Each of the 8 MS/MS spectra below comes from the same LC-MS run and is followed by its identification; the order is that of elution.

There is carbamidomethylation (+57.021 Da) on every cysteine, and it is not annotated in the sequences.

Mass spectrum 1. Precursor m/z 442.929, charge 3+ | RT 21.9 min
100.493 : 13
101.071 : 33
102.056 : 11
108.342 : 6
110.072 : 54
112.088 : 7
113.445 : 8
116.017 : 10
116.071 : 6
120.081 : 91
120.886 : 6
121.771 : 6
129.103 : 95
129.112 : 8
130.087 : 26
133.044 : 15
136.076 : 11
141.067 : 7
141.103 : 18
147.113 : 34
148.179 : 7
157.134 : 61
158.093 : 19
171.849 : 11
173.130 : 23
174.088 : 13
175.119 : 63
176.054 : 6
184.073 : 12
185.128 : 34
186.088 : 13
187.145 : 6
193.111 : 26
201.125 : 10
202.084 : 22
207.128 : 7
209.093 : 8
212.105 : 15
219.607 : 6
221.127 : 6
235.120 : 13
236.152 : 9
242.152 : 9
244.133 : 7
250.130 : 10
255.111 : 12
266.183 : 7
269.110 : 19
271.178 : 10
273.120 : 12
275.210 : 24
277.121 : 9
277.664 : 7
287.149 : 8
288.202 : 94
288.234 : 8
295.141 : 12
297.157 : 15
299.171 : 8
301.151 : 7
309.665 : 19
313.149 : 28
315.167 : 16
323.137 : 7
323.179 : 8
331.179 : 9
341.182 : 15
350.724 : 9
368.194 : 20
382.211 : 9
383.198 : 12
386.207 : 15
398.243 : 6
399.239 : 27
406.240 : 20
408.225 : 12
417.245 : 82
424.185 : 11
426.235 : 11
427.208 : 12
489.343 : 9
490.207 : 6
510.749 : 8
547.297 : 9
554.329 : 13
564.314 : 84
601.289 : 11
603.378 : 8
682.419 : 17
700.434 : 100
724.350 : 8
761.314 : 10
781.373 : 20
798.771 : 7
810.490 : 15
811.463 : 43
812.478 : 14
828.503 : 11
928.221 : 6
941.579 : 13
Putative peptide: LANSIQPNTIKK
Confidence: 99%
Ions assigned: y6 (700.43), y1-H2O (129.10), a2 (157.13), y7-NH3 (811.46), y1 (147.11), b2 (185.13), Q immonium (101.07), int(PNT) (313.15), y1-NH3 (130.09), y2 (275.21), b4-H2O (368.19), y7-NH3++ (406.24), y6-H2O (682.42), int(NSI) (315.17), y7-H2O (810.49), int(NSI-H2O) (297.16), b4 (386.21), y8 (941.58), int(PNTIK) (554.33), int(PNT-H2O) (295.14), int(ANS-H2O) (255.11), int(ANS) (273.12), int(SIQP) (426.24), y7 (828.50), a3 (271.18), y6++ (350.72), y4 (489.34), y5 (603.38), b3 (299.17)

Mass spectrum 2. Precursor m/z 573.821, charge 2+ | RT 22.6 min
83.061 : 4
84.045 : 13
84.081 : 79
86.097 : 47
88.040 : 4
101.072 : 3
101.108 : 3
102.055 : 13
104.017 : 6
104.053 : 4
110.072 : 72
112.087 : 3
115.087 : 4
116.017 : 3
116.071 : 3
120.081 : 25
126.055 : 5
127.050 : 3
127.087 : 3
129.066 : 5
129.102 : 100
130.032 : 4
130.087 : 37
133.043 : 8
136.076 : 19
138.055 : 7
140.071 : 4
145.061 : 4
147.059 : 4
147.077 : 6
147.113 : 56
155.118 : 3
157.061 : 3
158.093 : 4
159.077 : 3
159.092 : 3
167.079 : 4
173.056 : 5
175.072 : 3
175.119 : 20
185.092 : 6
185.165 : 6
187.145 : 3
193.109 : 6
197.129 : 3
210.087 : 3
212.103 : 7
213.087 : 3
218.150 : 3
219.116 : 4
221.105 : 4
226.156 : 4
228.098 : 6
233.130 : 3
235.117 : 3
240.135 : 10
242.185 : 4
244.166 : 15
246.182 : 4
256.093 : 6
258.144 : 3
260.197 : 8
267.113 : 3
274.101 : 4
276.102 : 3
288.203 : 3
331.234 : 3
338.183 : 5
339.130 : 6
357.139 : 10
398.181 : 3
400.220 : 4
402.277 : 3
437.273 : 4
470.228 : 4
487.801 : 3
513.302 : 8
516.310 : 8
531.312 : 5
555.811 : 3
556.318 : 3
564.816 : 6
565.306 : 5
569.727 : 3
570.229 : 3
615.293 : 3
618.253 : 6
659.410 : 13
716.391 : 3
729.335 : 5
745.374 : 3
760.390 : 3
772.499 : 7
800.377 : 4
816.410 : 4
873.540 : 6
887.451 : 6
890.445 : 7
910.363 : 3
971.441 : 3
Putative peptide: DGTTLKEAALK
Confidence: 99%
Ions assigned: y1-H2O (129.10), K-NH3 immonium (84.08), y1 (147.11), L/I immonium (86.10), y1-NH3 (130.09), y6 (659.41), E-H2O immonium (84.05), E immonium (102.06), b4-H2O (357.14), y10++ (516.31), y5-H2O (513.30), y2 (260.20), y7 (772.50), y8 (873.54), p-H2O++ (564.82), b9 (887.45), b3-H2O (256.09), b2 (173.06), y5 (531.31), p-NH3++ (565.31), int(KEAA) (400.22), y2-H2O (242.19), y8++ (437.27), b3 (274.10), a1 (88.04), b5-H2O (470.23), a2 (145.06), b8 (816.41), y9++ (487.80), K immonium (101.11), y4 (402.28), y3 (331.23), b7 (745.37)

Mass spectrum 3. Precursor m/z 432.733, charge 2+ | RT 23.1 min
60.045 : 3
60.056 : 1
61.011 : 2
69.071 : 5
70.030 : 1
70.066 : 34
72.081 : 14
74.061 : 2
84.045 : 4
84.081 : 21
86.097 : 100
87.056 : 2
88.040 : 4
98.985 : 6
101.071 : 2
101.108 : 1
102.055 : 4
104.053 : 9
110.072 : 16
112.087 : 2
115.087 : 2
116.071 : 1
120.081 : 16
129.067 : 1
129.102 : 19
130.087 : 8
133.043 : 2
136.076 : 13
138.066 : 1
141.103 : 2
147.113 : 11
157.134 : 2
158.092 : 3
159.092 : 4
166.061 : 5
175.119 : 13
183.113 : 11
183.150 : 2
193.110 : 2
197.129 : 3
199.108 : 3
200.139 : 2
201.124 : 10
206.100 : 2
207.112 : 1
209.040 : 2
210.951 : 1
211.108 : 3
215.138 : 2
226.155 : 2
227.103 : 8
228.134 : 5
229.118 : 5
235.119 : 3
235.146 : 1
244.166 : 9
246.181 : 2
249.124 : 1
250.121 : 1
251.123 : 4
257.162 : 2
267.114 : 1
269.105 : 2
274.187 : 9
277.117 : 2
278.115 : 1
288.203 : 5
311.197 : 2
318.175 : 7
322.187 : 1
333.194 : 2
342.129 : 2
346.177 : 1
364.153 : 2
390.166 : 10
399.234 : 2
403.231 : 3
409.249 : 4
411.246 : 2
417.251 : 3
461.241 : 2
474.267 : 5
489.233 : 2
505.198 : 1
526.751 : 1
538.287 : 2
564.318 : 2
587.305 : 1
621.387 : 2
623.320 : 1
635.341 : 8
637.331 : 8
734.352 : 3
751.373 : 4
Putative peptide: INYAEVR
Confidence: 99%
Ions assigned: L/I immonium (86.10), V immonium (72.08), y1 (175.12), Y immonium (136.08), y2 (274.19), y5 (637.33), y4 (474.27), b2 (228.13), y6 (751.37), E-H2O immonium (84.05), E immonium (102.06), y6-NH3 (734.35), b2-NH3 (211.11), y3 (403.23), y1-NH3 (158.09), a2 (200.14), y2-NH3 (257.16), int(YAE) (364.15), R-NH3 immonium (112.09), N immonium (87.06)

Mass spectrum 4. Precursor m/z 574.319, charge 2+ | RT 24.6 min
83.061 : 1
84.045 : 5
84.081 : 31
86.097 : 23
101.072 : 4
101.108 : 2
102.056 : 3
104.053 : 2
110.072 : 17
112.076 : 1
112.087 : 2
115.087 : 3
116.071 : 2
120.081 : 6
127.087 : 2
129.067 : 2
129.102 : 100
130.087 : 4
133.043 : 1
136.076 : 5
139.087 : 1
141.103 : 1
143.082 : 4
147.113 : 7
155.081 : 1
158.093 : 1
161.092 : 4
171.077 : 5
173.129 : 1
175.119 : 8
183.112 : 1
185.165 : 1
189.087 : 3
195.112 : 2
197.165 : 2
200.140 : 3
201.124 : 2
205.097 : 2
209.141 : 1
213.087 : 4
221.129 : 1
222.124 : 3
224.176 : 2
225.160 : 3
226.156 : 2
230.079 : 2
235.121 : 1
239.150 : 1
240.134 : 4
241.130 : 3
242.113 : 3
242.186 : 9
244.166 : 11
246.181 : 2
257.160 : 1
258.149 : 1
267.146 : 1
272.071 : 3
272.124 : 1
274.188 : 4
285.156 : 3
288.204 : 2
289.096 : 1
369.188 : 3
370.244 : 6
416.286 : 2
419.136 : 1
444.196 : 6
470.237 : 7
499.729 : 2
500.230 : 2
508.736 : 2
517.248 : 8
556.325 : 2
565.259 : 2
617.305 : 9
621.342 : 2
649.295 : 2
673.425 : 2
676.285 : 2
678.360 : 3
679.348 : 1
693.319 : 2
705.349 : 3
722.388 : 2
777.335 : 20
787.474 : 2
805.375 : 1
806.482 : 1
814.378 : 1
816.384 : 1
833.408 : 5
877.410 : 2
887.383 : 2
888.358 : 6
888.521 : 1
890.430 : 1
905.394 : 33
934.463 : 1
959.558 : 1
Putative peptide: TSATNGSIGLVK
Confidence: 90%
Ions assigned: y1-H2O (129.10), K-NH3 immonium (84.08), L/I immonium (86.10), y1 (147.11), b2-H2O (171.08), y1-NH3 (130.09), a2 (161.09), b2 (189.09), b3-H2O (242.11), y4 (416.29), y7 (673.43), y8 (787.47), K immonium (101.11), y2 (246.18), y9 (888.52), y10 (959.56)

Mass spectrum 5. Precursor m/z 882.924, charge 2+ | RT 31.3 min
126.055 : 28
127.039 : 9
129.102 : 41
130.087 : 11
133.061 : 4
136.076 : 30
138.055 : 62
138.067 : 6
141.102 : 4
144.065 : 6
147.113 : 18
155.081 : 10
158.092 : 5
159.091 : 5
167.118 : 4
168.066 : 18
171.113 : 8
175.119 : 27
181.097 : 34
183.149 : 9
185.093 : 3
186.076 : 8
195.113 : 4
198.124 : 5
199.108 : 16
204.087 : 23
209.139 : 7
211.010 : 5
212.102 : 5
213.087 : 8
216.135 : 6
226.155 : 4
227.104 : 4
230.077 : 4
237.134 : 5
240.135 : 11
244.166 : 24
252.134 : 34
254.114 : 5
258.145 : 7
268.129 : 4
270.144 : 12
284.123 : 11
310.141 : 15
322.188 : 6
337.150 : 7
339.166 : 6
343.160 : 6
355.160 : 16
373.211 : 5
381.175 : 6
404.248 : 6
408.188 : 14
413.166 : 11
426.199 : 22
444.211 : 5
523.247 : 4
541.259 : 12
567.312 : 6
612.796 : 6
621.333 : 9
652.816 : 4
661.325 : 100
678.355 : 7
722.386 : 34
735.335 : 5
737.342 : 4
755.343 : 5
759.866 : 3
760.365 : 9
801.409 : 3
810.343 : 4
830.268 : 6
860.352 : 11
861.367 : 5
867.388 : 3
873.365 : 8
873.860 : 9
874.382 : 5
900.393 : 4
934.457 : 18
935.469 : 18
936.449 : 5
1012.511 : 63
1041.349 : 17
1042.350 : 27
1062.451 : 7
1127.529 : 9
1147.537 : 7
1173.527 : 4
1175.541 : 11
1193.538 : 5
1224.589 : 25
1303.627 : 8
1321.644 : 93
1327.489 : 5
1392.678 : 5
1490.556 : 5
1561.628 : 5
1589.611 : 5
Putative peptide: SSPTAPPDPNSFYSGIK
Confidence: 99%
Ions assigned: y12++ (661.33), y12 (1321.64), y9 (1012.51), y1-H2O (129.10), int(PTA-H2O) (252.13), Y immonium (136.08), y11 (1224.59), b5-H2O (426.20), y1 (147.11), b4-H2O (355.16), int(PPD) (310.14), int(PTA) (270.14), b6 (541.26), y1-NH3 (130.09), int(SGI-H2O) (240.14), y10 (1127.53), y12-H2O (1303.63), int(SGI) (258.15), y5 (567.31), y4 (404.25), int(APPD) (381.18), y11++ (612.80), y13 (1392.68), b3-H2O (254.11), b5 (444.21), b8-H2O (735.34), b6-H2O (523.25), y12-NH3++ (652.82), y7 (801.41)

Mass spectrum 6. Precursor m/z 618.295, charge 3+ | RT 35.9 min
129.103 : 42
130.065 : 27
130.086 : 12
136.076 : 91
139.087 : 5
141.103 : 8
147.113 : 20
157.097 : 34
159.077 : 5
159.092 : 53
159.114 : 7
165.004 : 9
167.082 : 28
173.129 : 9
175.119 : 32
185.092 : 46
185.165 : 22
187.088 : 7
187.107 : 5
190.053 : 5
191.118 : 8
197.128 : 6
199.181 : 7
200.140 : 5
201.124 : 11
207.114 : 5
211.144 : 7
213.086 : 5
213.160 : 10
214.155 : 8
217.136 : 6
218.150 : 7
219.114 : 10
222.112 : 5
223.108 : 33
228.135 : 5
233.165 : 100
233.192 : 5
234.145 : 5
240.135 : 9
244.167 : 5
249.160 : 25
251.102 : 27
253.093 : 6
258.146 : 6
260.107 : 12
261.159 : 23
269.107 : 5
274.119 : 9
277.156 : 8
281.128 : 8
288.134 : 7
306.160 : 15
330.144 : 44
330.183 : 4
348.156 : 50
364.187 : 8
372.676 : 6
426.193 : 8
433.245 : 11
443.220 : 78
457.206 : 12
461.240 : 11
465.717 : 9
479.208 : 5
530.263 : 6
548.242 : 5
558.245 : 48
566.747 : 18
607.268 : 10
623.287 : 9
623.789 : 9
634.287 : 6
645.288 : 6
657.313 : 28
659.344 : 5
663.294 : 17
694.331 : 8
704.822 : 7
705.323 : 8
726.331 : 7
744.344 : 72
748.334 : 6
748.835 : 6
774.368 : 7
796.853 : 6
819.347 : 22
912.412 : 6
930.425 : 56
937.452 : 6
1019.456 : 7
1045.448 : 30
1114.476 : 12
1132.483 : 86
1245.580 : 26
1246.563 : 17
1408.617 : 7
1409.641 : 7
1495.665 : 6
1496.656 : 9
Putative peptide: FLPSYLSDWSVDHMR
Confidence: 99%
Ions assigned: a2 (233.17), Y immonium (136.08), y9 (1132.48), y3 (443.22), y6 (744.34), y7 (930.43), W immonium (159.09), int(PSY) (348.16), y4 (558.25), int(PS) (185.09), int(PSY-H2O) (330.14), int(PS-CO) (157.10), int(SY-CO) (223.11), y1 (175.12), y8 (1045.45), y5 (657.31), int(PS-H2O) (167.08), int(SY) (251.10), y10 (1245.58), int(YL-CO) (249.16), b2 (261.16), y9++ (566.75), int(PSYLSD) (663.29), y2 (306.16), y7-NH3++ (457.21), y9-H2O (1114.48), int(LS) (201.12), int(LPSY) (461.24), y10++ M+1 (623.79), int(LS-CO) (173.13), y10++ (623.29), y7++ (465.72), y12 M+1 (1496.66), int(WS) (274.12), int(SYL) (364.19), int(YL) (277.16), y11++ M+1 (705.32), y3-NH3 (426.19), b13++ (774.37), int(LP) (211.14), y6-H2O (726.33), y11++ (704.82), int(SV-CO) (159.11), y11 (1408.62), y13++ (796.85), y12++ M+1 (748.84), y12++ (748.33), y6++ (372.68), y7-H2O (912.41), y12 (1495.67), int(DH) (253.09), y3++ (222.11), int(SV) (187.11), int(HM) (269.11)

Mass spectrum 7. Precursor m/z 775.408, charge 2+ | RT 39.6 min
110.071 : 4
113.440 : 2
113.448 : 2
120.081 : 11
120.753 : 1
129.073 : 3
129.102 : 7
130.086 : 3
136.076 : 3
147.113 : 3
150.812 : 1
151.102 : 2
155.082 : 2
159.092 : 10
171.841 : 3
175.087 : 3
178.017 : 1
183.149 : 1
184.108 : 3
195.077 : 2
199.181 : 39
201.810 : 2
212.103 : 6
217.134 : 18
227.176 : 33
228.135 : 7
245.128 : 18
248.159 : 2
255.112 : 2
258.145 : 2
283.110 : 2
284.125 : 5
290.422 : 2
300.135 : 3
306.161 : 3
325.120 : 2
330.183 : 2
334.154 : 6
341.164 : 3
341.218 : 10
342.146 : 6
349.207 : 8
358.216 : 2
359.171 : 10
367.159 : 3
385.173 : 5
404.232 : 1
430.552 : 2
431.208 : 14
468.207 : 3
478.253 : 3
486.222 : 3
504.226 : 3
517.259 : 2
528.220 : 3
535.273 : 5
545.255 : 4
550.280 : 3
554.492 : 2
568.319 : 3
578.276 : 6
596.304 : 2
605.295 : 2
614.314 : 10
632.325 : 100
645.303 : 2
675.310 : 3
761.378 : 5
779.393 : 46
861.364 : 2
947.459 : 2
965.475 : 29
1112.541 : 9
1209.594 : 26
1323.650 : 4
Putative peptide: ILNPFWFPGETTK
Confidence: 99%
Ions assigned: y6 (632.33), y7 (779.39), a2 (199.18), b2 (227.18), y8 (965.48), y10 (1209.59), int(PF-CO) (217.13), int(PF) (245.13), int(PFW) (431.21), F immonium (120.08), b3 (341.22), W immonium (159.09), y6-H2O (614.31), int(NPF) (359.17), y9 (1112.54), y3 (349.21), y1-H2O (129.10), int(LN) (228.14), int(NP) (212.10), int(PFWF) (578.28), int(FW) (334.15), y5 (535.27), int(PGET) (385.17), int(PGE) (284.13), y7-H2O (761.38), y11 (1323.65), y1 (147.11), int(FW-CO) (306.16), int(PGETT) (486.22), y4 (478.25), int(NP-CO) (184.11), y1-NH3 (130.09), b5-NH3 (568.32), y10-H2O++ (596.30), int(PG) (155.08), y2 (248.16), y10++ (605.30), y5-H2O (517.26), y8-H2O (947.46)

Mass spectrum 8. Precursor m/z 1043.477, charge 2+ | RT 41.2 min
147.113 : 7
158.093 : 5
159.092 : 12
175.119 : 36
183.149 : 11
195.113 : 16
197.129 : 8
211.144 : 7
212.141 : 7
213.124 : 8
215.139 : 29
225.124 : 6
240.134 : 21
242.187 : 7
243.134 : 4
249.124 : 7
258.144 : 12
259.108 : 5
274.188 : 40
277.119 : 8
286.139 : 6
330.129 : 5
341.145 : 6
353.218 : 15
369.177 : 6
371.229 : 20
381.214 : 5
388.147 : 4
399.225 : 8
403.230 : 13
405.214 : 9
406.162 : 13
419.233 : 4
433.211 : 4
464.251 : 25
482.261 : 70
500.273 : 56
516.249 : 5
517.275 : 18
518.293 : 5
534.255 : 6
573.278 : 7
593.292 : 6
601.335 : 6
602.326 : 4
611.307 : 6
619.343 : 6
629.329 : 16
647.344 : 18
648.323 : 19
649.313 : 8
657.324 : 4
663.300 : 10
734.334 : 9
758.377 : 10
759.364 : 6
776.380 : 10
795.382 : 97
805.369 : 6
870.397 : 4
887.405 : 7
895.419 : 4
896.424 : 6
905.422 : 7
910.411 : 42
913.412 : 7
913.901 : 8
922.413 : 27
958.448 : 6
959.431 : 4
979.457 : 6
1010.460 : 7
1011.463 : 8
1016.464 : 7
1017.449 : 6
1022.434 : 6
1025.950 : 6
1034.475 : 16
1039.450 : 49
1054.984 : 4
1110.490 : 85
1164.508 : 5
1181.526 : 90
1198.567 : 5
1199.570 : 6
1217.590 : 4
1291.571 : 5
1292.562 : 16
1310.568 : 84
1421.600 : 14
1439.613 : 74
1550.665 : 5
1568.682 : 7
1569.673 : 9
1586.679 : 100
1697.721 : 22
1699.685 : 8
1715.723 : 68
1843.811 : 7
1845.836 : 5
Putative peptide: ELKEFEEAAEDFMNEVR
Confidence: 99%
Ions assigned: y13 (1586.68), y6 (795.38), y10 (1181.53), y9 (1110.49), y11 (1310.57), y12 (1439.61), b4-H2O (482.26), y14 (1715.72), b4 (500.27), y8 (1039.45), y7 (910.41), y2 (274.19), y1 (175.12), a2 (215.14), y15++ (922.41), y14-H2O (1697.72), int(KE-H2O) (240.13), b3 (371.23), b5 (647.34), y4 (517.28), y11-H2O (1292.56), p-H2O++ (1034.48), b5-H2O (629.33), b3-H2O (353.22), b12-NH3 (1421.60), int(EFE) (406.16), y3 (403.23), int(KE) (258.14), b6 (776.38), b6-H2O (758.38), b13 (1569.67), int(KEF) (405.21), int(EF) (277.12), y15-NH3++ (913.90), int(LK) (242.19), int(EF-CO) (249.12), b7 (905.42), y13-H2O (1568.68), y15 (1843.81), y15-H2O++ (913.41), a5 (619.34), b8-H2O (958.45), b2-H2O (225.12), int(KEFE) (534.26), y8-NH3 (1022.43), y10-NH3 (1164.51), int(EF-H2O) (259.11), int(EEA) (330.13), y1-NH3 (158.09), b11 (1291.57), b2 (243.13), b8-NH3 (959.43)

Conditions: Sample from Trichuris suis. The study characterises N-glycans of the porcine whipworm Trichuris suis and tests their recognition by lectins, C-reactive protein and infected pig sera using a natural glycan microarray. The deposited LC-MS/MS run is a proteomic identification of a selected SDS-PAGE gel band from worm material. Digest: trypsin. MS instrument: Q Exactive.